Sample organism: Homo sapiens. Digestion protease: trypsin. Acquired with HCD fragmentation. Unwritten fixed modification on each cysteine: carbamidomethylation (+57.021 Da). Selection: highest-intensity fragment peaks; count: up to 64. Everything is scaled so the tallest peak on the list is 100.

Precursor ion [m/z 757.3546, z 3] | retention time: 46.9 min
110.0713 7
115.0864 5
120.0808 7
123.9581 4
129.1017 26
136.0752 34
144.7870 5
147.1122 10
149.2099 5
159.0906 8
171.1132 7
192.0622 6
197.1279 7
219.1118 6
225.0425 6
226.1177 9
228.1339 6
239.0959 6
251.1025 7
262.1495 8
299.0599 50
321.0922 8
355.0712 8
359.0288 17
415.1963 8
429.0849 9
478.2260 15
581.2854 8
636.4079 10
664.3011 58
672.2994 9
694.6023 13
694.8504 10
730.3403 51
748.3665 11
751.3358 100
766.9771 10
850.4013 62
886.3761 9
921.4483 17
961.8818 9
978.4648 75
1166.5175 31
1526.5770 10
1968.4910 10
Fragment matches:
| m/z | ion |
|---|---|
| 262.1495 | y2 +SR |
| 478.2260 | y4 +SE |
| 664.3011 | y5 +W |
| 751.3358 | y6 +S |
| 850.4013 | y7 +V |
| 921.4483 | y8 +A |
| 978.4648 | y9 +G |
| 1166.5175 | y11 +GM |
| 251.1025 | b2 +YS |
| 672.2994 | b7-NH3 |
| 171.1132 | int. AV |
| 226.1177 | int. GPA |
| 228.1339 | int. GAV |
| 136.0752 | imm Y |
| 159.0906 | imm W |
What it could be:
- YSNGPAVSAGSLGMGAVSWSESR 90%
PTMs: none
Chemical formula: C96H148N28O34S
Mass error: -0.6 ppm
Share of listed intensity explained: 56%
Protein match: Zinc finger protein 219 (ZNF219, Q9P2Y4)
Protein positions: 29-51
Protein's organism: Homo sapiens
Stretches of unproven order: Y1-S2, N3-L12, G13-M14, S20-E21, S22-R23